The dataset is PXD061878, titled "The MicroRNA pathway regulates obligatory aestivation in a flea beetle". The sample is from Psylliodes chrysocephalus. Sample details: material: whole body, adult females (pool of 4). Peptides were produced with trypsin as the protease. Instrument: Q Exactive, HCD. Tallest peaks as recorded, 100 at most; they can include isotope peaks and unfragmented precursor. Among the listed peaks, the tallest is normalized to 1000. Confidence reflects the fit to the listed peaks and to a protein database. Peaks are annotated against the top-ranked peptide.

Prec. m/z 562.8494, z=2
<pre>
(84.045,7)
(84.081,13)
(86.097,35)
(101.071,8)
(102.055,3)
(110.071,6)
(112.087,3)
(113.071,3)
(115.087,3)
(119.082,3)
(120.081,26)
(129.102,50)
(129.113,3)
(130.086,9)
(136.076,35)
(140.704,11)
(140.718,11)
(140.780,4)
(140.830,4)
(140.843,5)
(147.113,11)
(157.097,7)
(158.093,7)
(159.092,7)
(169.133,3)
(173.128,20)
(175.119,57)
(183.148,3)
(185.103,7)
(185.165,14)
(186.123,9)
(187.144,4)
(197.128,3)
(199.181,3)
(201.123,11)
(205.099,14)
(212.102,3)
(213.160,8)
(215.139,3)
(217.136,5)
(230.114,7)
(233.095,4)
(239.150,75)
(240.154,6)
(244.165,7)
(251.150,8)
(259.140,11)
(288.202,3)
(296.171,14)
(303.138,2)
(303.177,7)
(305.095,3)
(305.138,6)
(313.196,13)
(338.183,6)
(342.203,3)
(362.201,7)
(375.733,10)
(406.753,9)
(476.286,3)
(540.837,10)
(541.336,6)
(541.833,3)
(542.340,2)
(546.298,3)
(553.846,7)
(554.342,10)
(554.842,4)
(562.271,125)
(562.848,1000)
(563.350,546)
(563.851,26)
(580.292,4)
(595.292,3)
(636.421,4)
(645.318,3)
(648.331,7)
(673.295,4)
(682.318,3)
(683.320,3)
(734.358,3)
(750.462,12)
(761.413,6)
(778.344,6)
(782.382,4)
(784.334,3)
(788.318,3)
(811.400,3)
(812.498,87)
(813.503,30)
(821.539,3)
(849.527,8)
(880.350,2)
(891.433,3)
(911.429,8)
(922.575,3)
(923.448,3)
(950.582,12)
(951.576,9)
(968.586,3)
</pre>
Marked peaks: 175.119 y1 +R | 812.498 y7 | 406.753 y7^2 | 968.586 y8 +R | 157.097 b1 +(+57.02)-V | 313.196 b2 +R | 636.421 b5 +PLL | 750.462 b6 +N | 375.733 b6^2 | 849.527 b7 +V | 950.582 b8 +T | 158.093 y1-NH3 | 259.140 y2-NH3 | 476.286 y8-NH3^2 | 296.171 b2-NH3 | 129.102 a1 | 821.539 a7 | 553.846 precursor-H2O^2 | 554.342 precursor-NH3^2 | 562.848 precursor^2 | 173.128 int. VT-CO | 201.123 int. VT | 86.097 imm. L/I | 112.087 imm. R-NH3 | 129.113 imm. R | 554.842 precursor-NH3^2+i | 563.350 precursor^2+i | 563.851 precursor^2+2i | 813.503 y7+i
Likeliest peptide: (+57.02)-VRPLLNVTR
Match confidence: 65%
Other possibilities: none
Measured neutral mass: 1123.684 Da